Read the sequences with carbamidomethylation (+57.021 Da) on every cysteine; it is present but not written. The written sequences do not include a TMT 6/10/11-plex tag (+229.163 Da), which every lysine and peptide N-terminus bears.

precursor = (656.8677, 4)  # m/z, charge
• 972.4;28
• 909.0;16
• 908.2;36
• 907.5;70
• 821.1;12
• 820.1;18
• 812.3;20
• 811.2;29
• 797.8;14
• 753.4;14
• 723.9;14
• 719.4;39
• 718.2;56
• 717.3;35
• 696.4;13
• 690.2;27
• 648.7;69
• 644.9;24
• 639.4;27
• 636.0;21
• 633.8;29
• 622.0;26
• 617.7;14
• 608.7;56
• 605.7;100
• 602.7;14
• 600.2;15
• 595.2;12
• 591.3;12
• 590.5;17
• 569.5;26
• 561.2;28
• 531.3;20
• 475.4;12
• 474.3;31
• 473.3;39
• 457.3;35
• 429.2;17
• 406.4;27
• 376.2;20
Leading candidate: VQPQEPLVLKDVENTDWR, probability 0.55
Precursor neutral mass: 2623.442 Da
Fragment matches: 820.1 is y6, 696.4 is y9^2+, 907.5 is y13^2+, 972.4 is y14^2+, 457.3 is b2, 811.2 is b5, 908.2 is b6, 617.7 is b9^2+, 429.2 is a2, 812.3 is b5 M+1, 821.1 is y6 M+1

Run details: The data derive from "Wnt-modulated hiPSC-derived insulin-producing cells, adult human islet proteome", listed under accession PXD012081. This one is from Homo sapiens. Conditions of this sample: run type: fraction series; material: hiPSC-derived pancreatic endocrine cells and adult pancreatic islets (mixed in TMT pool); extract: basic pH reversed-phase peptide fraction. Proteolysis: trypsin. The measurements used Orbitrap Fusion as the mass spectrometer and CID for fragmentation. MS2 resolution: low (0.5 m/z tolerance).